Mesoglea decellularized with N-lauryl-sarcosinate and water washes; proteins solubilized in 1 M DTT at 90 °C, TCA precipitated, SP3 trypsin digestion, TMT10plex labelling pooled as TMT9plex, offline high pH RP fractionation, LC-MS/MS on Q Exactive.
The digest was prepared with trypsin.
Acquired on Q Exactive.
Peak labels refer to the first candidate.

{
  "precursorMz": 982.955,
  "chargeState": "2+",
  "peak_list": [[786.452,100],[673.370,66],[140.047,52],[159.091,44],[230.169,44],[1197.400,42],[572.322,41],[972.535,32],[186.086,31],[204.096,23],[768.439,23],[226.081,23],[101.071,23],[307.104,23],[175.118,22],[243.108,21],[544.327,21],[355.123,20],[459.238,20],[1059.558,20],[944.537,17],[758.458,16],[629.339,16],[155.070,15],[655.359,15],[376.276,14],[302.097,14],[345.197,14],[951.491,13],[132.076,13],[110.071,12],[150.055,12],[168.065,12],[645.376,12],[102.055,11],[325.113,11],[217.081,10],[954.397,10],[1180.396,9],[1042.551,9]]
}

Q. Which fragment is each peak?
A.
* 786.452 = b5
* 673.370 = b4
* 159.091 = Imm-W
* 230.169 = intact tag
* 572.322 = b3
* 972.535 = b6
* 186.086 = y2-H2O
* 204.096 = y2
* 768.439 = b5-H2O
* 101.071 = Imm-Q
* 243.108 = internal-NQ
* 544.327 = a3
* 459.238 = b2
* 1059.558 = b7
* 944.537 = a6
* 758.458 = a5
* 655.359 = b4-H2O
* 302.097 = y3-NH3
* 345.197 = b1
* 645.376 = a4
* 102.055 = Imm-E
* 217.081 = internal-SE

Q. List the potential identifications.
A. [TMT6plex]-DNLTLWSSENQEDQG (99%)

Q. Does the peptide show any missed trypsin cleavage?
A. It has none.